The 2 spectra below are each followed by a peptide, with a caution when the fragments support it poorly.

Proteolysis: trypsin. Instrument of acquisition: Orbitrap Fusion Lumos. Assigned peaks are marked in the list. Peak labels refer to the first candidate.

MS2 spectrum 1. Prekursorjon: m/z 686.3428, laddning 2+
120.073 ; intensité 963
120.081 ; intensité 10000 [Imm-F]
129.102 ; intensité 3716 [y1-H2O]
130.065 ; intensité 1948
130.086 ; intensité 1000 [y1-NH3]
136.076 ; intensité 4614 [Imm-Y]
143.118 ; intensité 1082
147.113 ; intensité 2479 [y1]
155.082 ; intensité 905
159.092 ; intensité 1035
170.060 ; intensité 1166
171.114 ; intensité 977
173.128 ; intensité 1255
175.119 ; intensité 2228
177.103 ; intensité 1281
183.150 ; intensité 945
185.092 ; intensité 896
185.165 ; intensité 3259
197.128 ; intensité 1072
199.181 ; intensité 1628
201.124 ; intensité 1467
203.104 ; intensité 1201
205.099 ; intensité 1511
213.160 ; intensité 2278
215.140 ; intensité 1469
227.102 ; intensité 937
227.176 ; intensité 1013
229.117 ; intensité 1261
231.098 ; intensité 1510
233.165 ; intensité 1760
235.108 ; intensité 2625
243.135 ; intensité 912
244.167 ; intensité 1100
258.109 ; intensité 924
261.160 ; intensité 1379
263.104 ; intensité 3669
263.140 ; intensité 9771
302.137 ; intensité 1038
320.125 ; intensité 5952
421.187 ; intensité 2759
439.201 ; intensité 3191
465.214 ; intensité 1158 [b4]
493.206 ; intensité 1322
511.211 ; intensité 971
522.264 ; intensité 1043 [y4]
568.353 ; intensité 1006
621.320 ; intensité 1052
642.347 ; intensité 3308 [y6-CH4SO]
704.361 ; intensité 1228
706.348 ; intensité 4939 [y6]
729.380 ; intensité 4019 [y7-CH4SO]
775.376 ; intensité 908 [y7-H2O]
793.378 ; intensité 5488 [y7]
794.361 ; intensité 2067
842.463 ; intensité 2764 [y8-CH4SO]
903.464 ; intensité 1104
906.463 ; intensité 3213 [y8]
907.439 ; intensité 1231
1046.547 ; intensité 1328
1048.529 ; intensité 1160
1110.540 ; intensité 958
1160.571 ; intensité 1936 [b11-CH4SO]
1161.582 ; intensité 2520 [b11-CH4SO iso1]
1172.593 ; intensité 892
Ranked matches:
1. FPGYLSPSM(+15.99)DLK with an M+1 precursor [fair]

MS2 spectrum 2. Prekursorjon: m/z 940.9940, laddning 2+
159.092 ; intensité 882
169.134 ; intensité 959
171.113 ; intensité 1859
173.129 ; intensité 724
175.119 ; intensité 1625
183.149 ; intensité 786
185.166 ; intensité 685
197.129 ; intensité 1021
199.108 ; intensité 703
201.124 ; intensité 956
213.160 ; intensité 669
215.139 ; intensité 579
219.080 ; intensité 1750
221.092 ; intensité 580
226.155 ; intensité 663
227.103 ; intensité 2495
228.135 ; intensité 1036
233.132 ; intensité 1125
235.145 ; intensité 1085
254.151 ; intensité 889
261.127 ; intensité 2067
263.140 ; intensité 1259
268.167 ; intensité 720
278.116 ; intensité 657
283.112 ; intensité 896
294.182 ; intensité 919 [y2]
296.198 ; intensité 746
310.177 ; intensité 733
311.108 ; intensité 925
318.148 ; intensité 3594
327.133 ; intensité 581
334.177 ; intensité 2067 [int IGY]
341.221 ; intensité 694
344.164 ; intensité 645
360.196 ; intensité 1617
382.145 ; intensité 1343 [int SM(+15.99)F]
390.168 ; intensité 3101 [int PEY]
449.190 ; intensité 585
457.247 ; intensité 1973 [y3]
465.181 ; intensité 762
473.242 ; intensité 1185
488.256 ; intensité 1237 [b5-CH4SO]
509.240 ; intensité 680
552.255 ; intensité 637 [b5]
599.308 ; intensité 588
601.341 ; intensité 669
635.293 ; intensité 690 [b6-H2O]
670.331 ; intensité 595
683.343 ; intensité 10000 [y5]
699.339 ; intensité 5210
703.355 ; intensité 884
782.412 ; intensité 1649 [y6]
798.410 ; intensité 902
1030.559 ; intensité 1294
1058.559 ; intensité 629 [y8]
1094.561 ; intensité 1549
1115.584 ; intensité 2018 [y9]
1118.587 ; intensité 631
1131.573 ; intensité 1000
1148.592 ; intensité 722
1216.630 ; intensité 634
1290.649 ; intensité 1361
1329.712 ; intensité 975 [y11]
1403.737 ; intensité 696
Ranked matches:
1. VSM(+15.99)FATIGYIVPEYFK [good]
Modified residues: oxidation on M3; Calculated monoisotopic mass: 1879.9430 Da; Error: +16.2 ppm; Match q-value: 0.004